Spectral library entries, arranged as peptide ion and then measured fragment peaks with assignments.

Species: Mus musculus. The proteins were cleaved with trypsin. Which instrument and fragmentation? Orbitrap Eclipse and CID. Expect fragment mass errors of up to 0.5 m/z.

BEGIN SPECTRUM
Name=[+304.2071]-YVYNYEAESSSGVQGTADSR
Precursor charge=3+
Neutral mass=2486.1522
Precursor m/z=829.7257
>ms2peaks
(377.15 21) [y3]
(448.26 28) [y4]
(504.15 16)
(568.59 20)
(588.34 22) [y6-H2O]
(604.08 20)
(604.69 15)
(606.22 67) [y6]
(607.25 15) [y6 13C]
(648.26 17)
(668.71 47)
(703.14 21)
(712.07 29)
(730.53 21) [b3]
(734.31 61) [y7]
(735.27 18) [y7 13C]
(742.67 21)
(746.77 61) [b10-H2O++]
(748.97 17)
(775.34 12)
(781.52 18)
(783.39 25)
(790.21 83)
(791.70 19)
(793.47 23)
(797.49 33)
(798.17 18)
(799.20 33) [b11++]
(800.77 22)
(807.16 12)
(809.08 16)
(810.25 25)
(811.31 59)
(811.93 34)
(817.98 45)
(819.12 34)
(820.21 36)
(820.92 14)
(873.56 16)
(876.67 21)
(877.49 100) [b13++]
(878.13 30)
(890.34 48) [y9]
(891.32 15) [y9 13C]
(926.44 18)
(941.13 39)
(941.98 26)
(959.25 14)
(970.10 29) [b15++]
(976.65 14)
(977.46 26) [y10]
(1020.44 56) [b16++]
(1047.03 70) [b17-H2O++]
(1047.73 16)
(1114.03 15)
(1136.60 32) [b6]
(1151.66 32) [y12]
(1156.91 22) [b19++]
(1207.54 12) [b7]
(1336.67 30) [b8]
(1423.88 18)
(1498.08 13)
(1500.70 15)
(1503.74 21)
END SPECTRUM
Estimated probability: 0.99

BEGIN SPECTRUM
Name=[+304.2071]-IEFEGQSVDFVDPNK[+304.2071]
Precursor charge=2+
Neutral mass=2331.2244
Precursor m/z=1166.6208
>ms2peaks
(388.30 1)
(418.32 2) [b1]
(451.38 6) [y1]
(452.45 2) [y1 13C]
(547.25 4)
(548.32 1)
(565.35 2) [y2]
(644.36 1)
(645.43 3) [y3-NH3]
(661.35 2)
(662.43 71) [y3]
(663.56 30) [y3 13C]
(694.52 2) [b3]
(760.41 1) [y4-NH3]
(777.40 12) [y4]
(778.59 6) [y4 13C]
(823.48 6) [b4]
(824.39 6)
(876.53 3) [y5]
(877.54 2) [y5 13C]
(880.45 1) [b5]
(1008.53 5) [b6]
(1009.52 5)
(1023.60 10) [y6]
(1024.55 10)
(1078.73 2)
(1095.68 3) [b7]
(1096.69 3)
(1138.71 6) [y7]
(1139.60 7)
(1144.37 2)
(1176.64 4) [b8-H2O]
(1177.83 5)
(1194.66 4) [b8]
(1195.67 4)
(1237.80 2)
(1238.77 2)
(1309.70 17) [b9]
(1310.69 19)
(1311.66 2)
(1324.79 4) [y9]
(1325.76 5)
(1456.70 4) [b10]
(1457.70 9)
(1509.71 4) [y11]
(1510.73 9)
(1511.72 1)
(1555.78 12) [b11]
(1556.81 25)
(1558.05 2)
(1639.85 2)
(1652.85 2) [b12-H2O]
(1653.75 4) [b12-NH3]
(1654.62 2) [b12-NH3 13C]
(1669.90 1)
(1670.80 40) [b12]
(1671.77 100)
(1672.73 16)
(1673.81 4)
(1674.57 2)
(1675.30 1)
(1786.81 3)
(1882.87 3)
(1916.01 5)
END SPECTRUM
Estimated probability: 0.99